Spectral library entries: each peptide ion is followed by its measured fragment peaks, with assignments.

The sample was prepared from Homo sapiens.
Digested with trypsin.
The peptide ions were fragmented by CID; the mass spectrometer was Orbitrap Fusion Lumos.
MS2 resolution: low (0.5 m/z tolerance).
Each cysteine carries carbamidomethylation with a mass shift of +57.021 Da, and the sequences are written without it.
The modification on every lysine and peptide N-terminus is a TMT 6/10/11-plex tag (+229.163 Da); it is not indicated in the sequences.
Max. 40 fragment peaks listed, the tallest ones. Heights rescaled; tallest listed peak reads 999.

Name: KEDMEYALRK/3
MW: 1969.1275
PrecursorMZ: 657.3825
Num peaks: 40
376.37 118 y1
416.43 124 b3^2
440.47 378 y5^2
507.40 95
570.19 671 y7^2
570.92 386
606.51 113
619.62 100
625.34 675
625.98 559
626.84 189
628.22 155 y8^2 or b6^2
629.37 89
635.99 136
636.83 135
637.56 230
639.59 139
641.62 137
642.60 98
643.53 137
646.05 183
648.67 445
649.38 211
651.87 496
683.36 115
692.63 103 y9^2
719.50 100
732.61 157
783.69 179
798.01 108 b9^2
807.30 160
831.54 254 b3
832.46 224
833.77 110
862.50 113
899.13 177
907.24 407
907.92 383
908.75 999
1091.61 90 b5
Match confidence: fairly confident, 95%

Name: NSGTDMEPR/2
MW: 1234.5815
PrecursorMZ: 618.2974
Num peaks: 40
255.20 46 y2-17
272.19 502 y2
359.28 40
458.43 33
504.32 82
519.32 30
532.26 613 y4
533.46 30 y4 isotope
547.79 216
553.27 44
559.36 43
568.32 379
585.75 237
587.05 31
588.14 34
596.24 36
597.03 61
600.36 144
601.46 57
603.62 42
608.73 30
609.56 450 p-18^2
610.42 31
611.93 75
704.47 732 b5
755.38 44
760.37 93
805.36 29 y7
835.28 51 b6
840.34 29
848.58 30
892.51 35 y8
936.42 55 a7
964.46 999 b7
965.33 67 b7 isotope
1006.44 31
1078.49 42
1079.49 63
1080.51 36
1081.60 33
Match confidence: confident, 98%